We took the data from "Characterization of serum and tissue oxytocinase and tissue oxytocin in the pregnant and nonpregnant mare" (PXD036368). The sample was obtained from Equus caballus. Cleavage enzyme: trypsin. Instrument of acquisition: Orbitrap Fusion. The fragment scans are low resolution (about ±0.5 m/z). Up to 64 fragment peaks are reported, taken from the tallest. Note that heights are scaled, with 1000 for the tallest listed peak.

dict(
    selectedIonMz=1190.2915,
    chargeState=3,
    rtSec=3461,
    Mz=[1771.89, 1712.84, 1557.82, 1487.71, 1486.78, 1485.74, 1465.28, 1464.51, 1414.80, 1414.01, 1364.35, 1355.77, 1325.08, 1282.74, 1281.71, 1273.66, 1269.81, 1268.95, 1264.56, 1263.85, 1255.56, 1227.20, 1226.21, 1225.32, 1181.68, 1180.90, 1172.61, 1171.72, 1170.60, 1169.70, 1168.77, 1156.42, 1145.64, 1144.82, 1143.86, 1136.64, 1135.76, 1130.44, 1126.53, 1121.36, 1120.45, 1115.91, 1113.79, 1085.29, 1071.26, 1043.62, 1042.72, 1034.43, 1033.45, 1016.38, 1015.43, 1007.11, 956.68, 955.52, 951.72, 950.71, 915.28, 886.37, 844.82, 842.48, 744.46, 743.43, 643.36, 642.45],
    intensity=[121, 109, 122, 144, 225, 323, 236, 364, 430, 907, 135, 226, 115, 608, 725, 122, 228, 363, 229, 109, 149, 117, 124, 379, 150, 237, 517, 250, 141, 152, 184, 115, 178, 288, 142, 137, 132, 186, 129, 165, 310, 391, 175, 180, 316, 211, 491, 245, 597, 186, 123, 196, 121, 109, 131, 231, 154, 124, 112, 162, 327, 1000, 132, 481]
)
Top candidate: ASFANEDGQISPGSLLLAGAIAGM(ox)PAASLVTPADVIK (fairly high, 90%)
Elemental formula: C157H258N40O52S | Calculated monoisotopic mass: 3567.8495 Da | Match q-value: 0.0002 | Protein: Electrogenic aspartate/glutamate antiporter SLC25A13, mitochondrial (SLC25A13, A0A3Q2KTP4) | Protein positions: 521-557 | Neutral mass: 3567.853 Da | Order not shown by the fragments: A1-I10, P12-A18, P25-A26, A27-S28, P32-K37
Ions assigned: [(642.45, "y6"), (643.36, "y6 13C"), (743.43, "y7"), (744.46, "y7 13C"), (842.48, "y8"), (886.37, "b18^2"), (915.28, "b19^2"), (950.71, "b20^2"), (955.52, "y9"), (1007.11, "b21^2"), (1015.43, "b10-H2O"), (1016.38, "b10-NH3"), (1033.45, "b10"), (1034.43, "b10 13C"), (1042.72, "b22^2 or y10"), (1071.26, "b23^2"), (1113.79, "y11"), (1120.45, "b11"), (1121.36, "b11 13C"), (1135.76, "b24-H2O^2"), (1144.82, "b24^2"), (1225.32, "y26^2"), (1268.95, "y27^2"), (1281.71, "y13"), (1282.74, "y13 13C"), (1364.35, "b29^2"), (1414.01, "b30^2"), (1464.51, "b31^2"), (1485.74, "y15"), (1486.78, "y15 13C"), (1771.89, "b18")]